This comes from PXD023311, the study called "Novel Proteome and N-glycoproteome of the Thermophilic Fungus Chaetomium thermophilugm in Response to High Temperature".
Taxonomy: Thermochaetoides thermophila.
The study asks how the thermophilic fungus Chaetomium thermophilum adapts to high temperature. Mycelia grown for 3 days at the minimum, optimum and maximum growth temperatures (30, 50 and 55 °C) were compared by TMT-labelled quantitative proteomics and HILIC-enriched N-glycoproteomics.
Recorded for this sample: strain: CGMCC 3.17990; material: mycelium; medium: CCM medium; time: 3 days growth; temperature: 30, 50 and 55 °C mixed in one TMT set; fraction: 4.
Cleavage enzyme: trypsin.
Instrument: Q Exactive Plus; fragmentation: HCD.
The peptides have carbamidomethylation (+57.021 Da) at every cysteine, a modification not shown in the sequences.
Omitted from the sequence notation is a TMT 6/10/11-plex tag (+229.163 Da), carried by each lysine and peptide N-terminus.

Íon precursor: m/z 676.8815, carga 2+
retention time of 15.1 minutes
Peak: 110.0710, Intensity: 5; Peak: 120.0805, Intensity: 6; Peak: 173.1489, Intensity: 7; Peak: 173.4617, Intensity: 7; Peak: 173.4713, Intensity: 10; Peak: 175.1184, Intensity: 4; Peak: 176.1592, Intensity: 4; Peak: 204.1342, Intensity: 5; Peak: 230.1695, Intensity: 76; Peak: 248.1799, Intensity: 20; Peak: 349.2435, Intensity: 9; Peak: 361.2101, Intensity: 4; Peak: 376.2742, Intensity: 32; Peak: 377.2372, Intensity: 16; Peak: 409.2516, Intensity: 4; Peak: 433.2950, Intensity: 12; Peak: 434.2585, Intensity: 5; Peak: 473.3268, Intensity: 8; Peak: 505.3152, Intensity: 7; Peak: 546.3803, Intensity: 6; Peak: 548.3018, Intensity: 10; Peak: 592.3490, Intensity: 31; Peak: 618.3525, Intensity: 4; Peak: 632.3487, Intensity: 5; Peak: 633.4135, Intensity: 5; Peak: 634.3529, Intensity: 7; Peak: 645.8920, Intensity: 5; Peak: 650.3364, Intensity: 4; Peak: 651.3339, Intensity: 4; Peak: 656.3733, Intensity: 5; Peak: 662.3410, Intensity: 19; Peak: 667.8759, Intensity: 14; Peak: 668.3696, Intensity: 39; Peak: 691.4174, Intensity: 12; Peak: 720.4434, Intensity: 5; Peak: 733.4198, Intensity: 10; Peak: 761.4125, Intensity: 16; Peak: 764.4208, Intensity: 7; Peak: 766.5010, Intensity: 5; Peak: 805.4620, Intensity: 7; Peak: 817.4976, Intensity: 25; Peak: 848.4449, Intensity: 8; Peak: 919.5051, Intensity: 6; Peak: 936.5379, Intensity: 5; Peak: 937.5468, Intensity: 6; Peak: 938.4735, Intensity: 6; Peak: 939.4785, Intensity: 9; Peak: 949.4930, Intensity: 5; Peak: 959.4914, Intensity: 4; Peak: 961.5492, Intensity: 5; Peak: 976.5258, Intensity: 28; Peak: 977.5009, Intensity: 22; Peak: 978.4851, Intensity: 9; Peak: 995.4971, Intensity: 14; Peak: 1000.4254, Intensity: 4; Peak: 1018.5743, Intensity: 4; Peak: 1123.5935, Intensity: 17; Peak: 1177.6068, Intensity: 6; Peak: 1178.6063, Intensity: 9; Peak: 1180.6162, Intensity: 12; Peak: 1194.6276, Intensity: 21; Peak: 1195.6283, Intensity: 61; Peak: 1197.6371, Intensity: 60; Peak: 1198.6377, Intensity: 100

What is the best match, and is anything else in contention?
FGNNVSEK
Reliability: secure, 99%
Alternative assignments: -

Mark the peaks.
376.27	y1
505.32	y2
592.35	y3
691.42	y4
805.46	y5
919.51	y6
976.53	y7
377.24	b1
434.26	b2
548.30	b3
662.34	b4
761.41	b5
848.44	b6
349.24	a1
634.35	a4
733.42	a5
667.88	prec-H2O 2+
668.37	prec-NH3 2+
120.08	imm. F
230.17	whole tag